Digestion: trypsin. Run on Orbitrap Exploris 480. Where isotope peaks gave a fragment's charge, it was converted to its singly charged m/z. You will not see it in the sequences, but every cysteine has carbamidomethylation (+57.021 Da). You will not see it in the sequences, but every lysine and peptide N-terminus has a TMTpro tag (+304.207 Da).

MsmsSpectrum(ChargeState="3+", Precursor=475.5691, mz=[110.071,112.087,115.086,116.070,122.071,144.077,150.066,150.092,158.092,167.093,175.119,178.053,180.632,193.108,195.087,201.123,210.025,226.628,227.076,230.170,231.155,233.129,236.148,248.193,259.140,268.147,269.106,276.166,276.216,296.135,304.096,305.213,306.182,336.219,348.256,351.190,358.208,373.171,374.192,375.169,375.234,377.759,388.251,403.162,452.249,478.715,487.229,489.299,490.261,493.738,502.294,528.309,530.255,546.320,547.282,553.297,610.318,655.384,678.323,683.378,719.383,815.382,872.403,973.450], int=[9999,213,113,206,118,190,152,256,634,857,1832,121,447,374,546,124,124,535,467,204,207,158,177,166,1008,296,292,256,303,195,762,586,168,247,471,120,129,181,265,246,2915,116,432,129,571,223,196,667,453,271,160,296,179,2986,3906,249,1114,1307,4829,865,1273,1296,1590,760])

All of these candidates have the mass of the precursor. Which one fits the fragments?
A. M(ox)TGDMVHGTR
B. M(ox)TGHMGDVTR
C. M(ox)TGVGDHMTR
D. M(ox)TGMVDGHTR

The answer is B, M(ox)TGHMGDVTR.

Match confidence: confident
Matched peaks:
ion	m/z
imm. H	110.071
imm. R-NH3	112.087
y1-NH3+	158.092
internal-GH-CO	167.093
y1+	175.119
internal-GH	195.087
internal-VT	201.123
y2-NH3+	259.140
internal-HM	269.106
y2+	276.166
internal-TGH	296.135
internal-MGD	304.096
tag ion	305.213
y3-NH3+	358.208
internal-GDVT	373.171
b4++	374.192
y3+	375.234
internal-MGDV	403.162
b1+	452.249
y9-NH3++	478.715
y9++	487.229
b2-CH4SO+	489.299
y4+	490.261
y5-NH3+	530.255
b3-CH4SO+	546.320
y5+	547.282
b2+	553.297
b3+	610.318
y6+	678.323
b4-CH4SO+	683.378
y7+	815.382
y8+	872.403
y9+	973.450